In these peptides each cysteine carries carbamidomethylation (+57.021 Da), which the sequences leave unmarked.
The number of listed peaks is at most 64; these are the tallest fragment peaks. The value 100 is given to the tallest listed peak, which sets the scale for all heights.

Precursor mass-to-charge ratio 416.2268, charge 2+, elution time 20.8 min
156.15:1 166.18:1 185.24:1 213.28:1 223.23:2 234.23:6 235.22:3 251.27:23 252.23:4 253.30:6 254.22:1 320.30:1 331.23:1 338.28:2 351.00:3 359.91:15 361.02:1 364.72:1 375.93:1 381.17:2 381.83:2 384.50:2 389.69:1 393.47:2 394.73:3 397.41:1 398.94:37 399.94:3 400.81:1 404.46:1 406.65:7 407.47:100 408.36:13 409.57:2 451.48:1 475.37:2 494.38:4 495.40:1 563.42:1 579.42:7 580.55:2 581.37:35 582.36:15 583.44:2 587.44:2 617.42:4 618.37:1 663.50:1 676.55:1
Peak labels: 234.23 [b2-NH3]; 251.27 [b2]; 253.30 [y2]; 338.28 [b3]; 359.91 [y6++]; 407.47 [precursor-H2O++]; 494.38 [y4]; 495.40 [y4 isotope]; 579.42 [b5]; 580.55 [b5 isotope]; 581.37 [y5]; 582.36 [y5 isotope]
Candidate peptides:
* LHSLQPH [high, 99%]
Chemical formula: C37H58N12O10 | Theoretical neutral mass: 830.4399 Da | Error: -1.0 ppm | Share of listed intensity explained: 65% | Observed mass: 830.439 Da | Termini: one end was not made by the enzyme

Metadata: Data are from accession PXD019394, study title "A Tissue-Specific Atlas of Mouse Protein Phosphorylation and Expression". Sample: Mus musculus. Recorded for this sample: run type: fraction series; material: brain; extract: whole proteome, in-gel tryptic digest; fraction: 1. Proteolytic enzyme: trypsin. Run on LTQ Orbitrap, fragmented with CID. MS2 resolution: low (0.5 m/z tolerance).